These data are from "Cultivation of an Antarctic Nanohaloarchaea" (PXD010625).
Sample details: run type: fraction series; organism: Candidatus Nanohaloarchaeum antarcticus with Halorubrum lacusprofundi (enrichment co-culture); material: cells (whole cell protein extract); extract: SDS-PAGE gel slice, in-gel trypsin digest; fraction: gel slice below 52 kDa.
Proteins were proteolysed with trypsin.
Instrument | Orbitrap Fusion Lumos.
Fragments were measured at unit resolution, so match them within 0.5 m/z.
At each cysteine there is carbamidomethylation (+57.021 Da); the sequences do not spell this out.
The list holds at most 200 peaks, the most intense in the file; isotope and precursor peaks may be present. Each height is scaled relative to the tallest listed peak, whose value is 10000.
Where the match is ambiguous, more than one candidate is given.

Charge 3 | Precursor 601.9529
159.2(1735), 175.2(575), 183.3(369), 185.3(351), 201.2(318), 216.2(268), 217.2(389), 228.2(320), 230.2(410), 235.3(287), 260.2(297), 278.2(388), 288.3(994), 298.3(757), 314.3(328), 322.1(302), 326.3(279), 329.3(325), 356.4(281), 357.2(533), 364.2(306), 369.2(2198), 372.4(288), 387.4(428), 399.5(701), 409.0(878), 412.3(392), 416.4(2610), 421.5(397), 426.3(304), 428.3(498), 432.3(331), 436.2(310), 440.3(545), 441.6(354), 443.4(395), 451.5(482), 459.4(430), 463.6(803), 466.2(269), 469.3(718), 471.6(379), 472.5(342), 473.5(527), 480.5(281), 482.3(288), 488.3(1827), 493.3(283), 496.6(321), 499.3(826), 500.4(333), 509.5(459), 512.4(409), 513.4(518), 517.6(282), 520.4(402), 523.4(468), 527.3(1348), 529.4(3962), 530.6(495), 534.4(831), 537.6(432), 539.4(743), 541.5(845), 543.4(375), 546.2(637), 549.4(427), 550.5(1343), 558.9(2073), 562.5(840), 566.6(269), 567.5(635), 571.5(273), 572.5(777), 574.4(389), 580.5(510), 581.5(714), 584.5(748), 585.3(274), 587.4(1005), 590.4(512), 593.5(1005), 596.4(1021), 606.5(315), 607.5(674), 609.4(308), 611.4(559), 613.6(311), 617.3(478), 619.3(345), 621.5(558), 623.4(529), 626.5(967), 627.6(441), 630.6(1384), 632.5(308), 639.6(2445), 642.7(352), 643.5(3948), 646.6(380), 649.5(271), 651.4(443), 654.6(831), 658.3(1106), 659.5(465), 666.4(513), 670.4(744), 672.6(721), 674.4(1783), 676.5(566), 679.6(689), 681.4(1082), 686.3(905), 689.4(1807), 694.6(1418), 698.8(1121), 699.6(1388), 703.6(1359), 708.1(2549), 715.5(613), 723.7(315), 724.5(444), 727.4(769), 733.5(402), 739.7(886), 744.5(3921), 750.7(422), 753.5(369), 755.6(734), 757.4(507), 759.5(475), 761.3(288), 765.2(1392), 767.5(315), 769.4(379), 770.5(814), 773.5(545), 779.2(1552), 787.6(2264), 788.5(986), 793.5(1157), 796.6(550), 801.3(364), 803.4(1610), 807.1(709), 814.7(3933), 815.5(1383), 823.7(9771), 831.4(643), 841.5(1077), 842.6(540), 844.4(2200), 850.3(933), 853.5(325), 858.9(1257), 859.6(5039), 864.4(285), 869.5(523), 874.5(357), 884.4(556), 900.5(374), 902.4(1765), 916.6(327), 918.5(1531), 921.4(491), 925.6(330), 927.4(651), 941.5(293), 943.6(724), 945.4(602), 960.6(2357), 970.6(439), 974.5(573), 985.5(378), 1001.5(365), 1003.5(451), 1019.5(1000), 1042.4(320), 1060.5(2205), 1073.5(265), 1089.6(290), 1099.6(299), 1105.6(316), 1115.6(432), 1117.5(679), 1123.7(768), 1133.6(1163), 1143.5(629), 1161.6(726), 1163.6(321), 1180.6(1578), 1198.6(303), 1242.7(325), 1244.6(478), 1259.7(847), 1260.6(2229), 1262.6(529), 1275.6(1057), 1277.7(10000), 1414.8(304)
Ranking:
1) SAACHPGYTDTNLQLR - 0.99
Modifications: only the fixed ones
Calculated mass: 1802.8370 Da
Matched intensity: 39%
Backbone bonds with an ion: 15 of 15
Observed mass: 1802.837 Da
Explained peaks: 159.2 -> b2; 175.2 -> y1; 230.2 -> b3; 288.3 -> y2; 416.4 -> y3; 499.3 -> a5; 527.3 -> b5; 529.4 -> y4; 530.6 -> y4 iso1; 562.5 -> y9^2; 630.6 -> y11-H2O^2; 639.6 -> y11^2; 643.5 -> y5; 681.4 -> b7; 708.1 -> y12^2; 744.5 -> y6; 823.7 -> y14^2; 841.5 -> y7-H2O; 842.6 -> y7-H2O iso1; 844.4 -> b8; 858.9 -> y15^2; 859.6 -> y7; 945.4 -> b9; 960.6 -> y8; 1060.5 -> b10; 1123.7 -> y9; 1161.6 -> b11; 1180.6 -> y10; 1259.7 -> y11-H2O; 1275.6 -> b12; 1277.7 -> y11; 1414.8 -> y12